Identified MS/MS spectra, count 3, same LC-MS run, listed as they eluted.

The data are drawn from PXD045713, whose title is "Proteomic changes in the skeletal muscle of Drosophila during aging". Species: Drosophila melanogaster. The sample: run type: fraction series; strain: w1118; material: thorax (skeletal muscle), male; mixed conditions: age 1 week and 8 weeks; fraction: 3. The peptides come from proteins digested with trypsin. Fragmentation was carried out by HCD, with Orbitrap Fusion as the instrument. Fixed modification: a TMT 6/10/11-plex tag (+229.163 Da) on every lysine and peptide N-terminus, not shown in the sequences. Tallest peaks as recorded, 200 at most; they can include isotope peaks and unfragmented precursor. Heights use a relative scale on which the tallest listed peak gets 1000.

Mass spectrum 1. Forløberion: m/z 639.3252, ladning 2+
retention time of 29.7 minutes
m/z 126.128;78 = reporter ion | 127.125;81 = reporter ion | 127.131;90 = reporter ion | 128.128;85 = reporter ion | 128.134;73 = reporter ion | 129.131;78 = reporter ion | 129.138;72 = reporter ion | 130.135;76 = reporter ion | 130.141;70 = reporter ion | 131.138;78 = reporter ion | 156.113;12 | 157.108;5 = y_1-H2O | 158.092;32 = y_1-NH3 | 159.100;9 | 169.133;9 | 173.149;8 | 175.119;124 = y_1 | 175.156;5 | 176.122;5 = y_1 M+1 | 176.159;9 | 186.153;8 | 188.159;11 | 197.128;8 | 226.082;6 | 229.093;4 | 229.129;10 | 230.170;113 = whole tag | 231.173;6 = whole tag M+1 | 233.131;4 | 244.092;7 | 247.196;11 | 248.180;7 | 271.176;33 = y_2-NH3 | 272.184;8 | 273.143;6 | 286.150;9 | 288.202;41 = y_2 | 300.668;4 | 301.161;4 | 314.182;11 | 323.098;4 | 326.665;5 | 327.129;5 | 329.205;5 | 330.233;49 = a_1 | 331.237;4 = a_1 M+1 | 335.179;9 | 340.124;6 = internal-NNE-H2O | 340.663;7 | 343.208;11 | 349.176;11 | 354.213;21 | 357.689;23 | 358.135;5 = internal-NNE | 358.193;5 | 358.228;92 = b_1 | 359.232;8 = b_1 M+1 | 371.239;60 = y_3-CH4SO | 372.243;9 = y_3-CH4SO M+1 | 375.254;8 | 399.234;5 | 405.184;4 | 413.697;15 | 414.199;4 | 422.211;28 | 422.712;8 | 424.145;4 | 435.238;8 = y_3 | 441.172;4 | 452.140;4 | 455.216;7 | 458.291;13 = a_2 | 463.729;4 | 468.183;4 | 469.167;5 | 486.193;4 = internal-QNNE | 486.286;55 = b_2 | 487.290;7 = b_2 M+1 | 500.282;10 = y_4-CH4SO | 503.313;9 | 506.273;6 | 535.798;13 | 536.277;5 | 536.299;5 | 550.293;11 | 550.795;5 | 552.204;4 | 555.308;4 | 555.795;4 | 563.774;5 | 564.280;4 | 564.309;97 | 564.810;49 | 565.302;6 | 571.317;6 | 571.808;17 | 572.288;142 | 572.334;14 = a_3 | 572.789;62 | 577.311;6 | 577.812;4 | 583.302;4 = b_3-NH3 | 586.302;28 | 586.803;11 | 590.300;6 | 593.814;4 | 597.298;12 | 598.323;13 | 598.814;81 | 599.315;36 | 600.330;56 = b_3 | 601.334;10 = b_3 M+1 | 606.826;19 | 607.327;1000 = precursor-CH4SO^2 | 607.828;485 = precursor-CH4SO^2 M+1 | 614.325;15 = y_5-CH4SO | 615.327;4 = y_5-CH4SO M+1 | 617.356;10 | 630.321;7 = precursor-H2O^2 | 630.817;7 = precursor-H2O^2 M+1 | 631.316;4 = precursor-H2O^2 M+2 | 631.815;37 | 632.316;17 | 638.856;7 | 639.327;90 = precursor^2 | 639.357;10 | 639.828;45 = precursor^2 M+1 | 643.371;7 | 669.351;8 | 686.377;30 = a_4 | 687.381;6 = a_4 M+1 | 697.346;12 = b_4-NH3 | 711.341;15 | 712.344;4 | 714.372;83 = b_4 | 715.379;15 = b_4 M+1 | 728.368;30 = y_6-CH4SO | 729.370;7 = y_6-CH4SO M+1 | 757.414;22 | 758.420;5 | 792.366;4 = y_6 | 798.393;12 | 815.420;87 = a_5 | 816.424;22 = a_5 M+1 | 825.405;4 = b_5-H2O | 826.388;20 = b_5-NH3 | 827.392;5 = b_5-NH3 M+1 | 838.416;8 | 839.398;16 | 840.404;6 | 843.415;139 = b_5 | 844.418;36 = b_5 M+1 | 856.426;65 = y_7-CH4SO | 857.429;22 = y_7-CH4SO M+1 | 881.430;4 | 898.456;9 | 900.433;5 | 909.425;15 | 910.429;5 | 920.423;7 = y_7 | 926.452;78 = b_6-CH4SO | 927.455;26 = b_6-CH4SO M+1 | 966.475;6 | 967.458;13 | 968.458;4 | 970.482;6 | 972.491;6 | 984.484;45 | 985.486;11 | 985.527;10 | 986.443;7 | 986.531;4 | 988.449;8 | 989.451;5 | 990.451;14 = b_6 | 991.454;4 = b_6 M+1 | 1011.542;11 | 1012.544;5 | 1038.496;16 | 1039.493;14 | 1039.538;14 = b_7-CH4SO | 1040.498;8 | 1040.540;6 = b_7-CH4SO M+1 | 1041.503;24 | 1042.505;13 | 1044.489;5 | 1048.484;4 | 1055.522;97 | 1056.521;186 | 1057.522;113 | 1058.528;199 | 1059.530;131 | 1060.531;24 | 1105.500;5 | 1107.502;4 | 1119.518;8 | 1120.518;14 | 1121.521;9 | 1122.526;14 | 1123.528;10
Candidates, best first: {"QQNNEM(+15.99)LR": "firm"}
Mods: oxidation on M6
Molecular formula: C48[13C]4H89N16[15N]O18S
Mass error: -3.0 ppm
Intensity explained: 63%
Bond coverage: 7 of 7
Protein match: Alpha-actinin, sarcomeric (Actn, P18091)
Position in protein: 657-664
Organism: Drosophila melanogaster
Order not fixed by the main ion series: none

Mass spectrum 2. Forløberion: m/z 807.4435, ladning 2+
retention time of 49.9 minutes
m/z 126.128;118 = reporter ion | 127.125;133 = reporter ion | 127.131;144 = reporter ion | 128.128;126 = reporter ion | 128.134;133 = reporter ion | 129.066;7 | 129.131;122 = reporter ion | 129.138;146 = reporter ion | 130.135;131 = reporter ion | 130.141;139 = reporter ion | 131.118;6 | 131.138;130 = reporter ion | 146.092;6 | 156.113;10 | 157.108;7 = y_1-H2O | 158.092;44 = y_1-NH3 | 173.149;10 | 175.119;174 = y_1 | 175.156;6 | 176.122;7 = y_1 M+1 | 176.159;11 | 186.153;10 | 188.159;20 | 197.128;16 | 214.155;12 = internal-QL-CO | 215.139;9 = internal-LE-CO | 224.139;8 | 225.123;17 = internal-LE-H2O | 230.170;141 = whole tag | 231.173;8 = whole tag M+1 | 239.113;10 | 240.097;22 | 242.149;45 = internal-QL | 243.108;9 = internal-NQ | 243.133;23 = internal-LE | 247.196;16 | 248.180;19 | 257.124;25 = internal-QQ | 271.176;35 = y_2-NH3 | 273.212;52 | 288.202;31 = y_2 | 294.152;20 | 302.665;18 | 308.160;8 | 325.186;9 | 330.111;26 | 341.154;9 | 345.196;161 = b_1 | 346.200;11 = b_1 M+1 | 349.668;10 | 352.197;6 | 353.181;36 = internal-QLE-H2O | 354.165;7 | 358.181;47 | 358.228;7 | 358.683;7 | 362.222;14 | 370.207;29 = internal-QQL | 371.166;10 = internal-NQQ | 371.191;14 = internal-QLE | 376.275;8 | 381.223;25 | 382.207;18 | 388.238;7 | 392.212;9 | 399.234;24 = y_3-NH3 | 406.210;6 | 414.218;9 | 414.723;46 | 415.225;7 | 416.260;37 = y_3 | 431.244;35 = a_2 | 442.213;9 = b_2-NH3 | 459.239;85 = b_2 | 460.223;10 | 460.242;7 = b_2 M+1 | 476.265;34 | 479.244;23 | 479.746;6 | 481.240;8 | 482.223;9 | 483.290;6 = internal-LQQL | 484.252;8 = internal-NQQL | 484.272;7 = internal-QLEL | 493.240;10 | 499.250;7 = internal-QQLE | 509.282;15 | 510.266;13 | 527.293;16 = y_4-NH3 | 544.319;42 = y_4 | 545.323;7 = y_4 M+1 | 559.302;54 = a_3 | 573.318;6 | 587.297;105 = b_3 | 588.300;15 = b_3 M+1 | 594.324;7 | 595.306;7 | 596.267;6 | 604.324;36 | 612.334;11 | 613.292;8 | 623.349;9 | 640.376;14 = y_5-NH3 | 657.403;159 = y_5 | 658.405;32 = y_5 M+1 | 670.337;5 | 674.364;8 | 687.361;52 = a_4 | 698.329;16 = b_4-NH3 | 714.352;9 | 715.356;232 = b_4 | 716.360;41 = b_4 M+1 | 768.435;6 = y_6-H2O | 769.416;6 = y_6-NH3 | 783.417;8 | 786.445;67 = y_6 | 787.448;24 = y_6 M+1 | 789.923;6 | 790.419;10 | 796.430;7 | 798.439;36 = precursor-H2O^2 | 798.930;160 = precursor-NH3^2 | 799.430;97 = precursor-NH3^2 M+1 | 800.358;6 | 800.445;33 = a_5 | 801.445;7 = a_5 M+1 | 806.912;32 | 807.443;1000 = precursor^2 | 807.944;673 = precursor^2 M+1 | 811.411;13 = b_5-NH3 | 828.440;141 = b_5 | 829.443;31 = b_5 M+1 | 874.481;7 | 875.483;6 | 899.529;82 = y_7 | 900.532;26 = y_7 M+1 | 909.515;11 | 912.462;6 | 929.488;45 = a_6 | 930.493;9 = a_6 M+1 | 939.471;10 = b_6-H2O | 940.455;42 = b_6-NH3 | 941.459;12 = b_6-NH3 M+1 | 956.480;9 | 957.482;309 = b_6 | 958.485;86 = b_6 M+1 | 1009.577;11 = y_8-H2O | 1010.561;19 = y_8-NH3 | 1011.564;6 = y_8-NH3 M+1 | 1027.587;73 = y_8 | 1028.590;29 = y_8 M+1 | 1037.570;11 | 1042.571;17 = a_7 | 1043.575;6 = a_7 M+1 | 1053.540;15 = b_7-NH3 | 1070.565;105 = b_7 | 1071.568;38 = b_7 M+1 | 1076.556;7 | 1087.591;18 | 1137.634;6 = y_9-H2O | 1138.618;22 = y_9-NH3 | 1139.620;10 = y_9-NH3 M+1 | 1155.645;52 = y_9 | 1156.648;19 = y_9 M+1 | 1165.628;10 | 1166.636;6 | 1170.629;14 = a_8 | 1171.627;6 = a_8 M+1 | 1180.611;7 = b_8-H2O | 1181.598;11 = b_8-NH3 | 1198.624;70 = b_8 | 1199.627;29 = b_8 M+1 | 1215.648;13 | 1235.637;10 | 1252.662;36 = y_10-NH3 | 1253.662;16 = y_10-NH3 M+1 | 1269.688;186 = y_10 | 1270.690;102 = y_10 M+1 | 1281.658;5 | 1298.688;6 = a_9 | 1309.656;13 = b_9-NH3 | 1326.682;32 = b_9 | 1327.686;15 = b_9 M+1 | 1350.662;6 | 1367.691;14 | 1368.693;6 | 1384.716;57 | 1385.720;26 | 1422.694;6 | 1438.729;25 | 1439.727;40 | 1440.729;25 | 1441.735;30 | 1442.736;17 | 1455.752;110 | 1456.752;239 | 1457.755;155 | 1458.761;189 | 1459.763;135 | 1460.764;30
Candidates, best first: {"DNQQLELQQLR": "firm"}
Mods: only the fixed ones
Molecular formula: C65[13C]4H117N20[15N]O23
Mass error: -0.7 ppm
Intensity explained: 77%
Bond coverage: 10 of 10
Protein match: Protein lava lamp (lva, Q8MSS1)
Organism: Drosophila melanogaster
Order not fixed by the main ion series: none

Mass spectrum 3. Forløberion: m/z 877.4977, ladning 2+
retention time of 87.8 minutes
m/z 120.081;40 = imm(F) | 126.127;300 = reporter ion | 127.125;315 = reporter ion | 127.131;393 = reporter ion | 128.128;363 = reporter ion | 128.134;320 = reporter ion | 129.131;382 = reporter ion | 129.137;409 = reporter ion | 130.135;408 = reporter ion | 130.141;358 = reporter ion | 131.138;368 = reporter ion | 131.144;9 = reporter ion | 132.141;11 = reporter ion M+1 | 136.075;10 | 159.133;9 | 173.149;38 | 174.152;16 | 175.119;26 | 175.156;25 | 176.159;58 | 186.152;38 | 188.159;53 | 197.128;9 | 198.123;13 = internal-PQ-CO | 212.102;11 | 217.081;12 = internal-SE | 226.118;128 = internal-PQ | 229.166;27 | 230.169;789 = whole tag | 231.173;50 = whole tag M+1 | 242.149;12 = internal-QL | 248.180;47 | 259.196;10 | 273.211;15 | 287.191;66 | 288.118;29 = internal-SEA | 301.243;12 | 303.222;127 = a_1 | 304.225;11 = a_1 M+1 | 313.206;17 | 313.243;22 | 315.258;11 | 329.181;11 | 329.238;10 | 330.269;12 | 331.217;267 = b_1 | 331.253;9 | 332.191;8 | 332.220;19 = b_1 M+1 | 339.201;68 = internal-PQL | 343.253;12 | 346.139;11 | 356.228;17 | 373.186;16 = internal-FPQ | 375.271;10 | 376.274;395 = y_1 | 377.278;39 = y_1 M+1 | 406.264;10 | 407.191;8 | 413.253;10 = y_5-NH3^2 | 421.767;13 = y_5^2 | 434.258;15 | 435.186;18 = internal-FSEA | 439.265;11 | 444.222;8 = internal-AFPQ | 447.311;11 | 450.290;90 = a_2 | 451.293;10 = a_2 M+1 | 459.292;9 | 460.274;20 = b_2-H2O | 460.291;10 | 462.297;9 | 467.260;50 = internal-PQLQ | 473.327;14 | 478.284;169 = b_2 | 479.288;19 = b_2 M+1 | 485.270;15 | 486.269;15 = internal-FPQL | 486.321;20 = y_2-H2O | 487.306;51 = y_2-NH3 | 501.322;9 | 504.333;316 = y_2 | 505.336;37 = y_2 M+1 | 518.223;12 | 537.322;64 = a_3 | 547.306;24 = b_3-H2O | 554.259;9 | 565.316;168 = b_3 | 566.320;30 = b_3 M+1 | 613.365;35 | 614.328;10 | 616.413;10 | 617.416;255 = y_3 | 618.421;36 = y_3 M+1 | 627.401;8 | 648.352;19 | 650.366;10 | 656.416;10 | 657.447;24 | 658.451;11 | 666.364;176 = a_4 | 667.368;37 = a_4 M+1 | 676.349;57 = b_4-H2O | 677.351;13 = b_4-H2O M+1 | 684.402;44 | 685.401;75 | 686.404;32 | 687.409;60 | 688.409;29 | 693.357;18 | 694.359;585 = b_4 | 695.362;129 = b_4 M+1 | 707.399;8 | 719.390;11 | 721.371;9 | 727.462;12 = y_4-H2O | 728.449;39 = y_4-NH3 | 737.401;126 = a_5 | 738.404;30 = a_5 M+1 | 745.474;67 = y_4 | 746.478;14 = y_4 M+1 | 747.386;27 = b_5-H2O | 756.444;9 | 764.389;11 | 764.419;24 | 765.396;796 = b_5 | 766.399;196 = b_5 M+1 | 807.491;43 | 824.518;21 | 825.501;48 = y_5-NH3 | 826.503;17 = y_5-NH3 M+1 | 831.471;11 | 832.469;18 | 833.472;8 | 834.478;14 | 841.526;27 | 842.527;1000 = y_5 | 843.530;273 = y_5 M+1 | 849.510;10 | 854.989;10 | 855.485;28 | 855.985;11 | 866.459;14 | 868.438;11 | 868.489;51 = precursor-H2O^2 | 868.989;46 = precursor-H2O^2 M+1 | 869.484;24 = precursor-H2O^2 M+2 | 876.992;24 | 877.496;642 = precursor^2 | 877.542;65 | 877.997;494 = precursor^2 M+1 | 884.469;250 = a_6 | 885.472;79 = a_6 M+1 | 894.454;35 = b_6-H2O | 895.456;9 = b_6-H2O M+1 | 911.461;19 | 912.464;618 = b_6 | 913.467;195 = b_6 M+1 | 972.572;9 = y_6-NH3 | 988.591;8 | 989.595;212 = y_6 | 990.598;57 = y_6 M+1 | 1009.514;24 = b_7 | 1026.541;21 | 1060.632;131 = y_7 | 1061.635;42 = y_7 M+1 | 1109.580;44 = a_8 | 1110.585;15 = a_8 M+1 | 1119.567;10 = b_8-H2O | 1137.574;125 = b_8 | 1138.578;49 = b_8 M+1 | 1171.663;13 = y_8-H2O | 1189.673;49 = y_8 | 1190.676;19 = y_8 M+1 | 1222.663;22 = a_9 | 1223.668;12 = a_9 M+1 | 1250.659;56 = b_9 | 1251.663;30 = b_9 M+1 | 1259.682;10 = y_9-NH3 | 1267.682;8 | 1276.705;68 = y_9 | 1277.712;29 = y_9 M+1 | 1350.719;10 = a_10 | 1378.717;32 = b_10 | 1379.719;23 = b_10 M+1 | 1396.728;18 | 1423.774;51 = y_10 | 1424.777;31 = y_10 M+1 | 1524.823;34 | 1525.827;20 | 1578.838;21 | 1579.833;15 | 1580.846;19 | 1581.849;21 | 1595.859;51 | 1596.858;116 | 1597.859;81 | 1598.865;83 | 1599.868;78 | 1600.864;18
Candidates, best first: {"TFSEAFPQLQK": "firm"}
Mods: only the fixed ones
Molecular formula: C76[13C]8H130N16[15N]2O22
Mass error: -0.4 ppm
Intensity explained: 87%
Bond coverage: 10 of 10
Order not fixed by the main ion series: none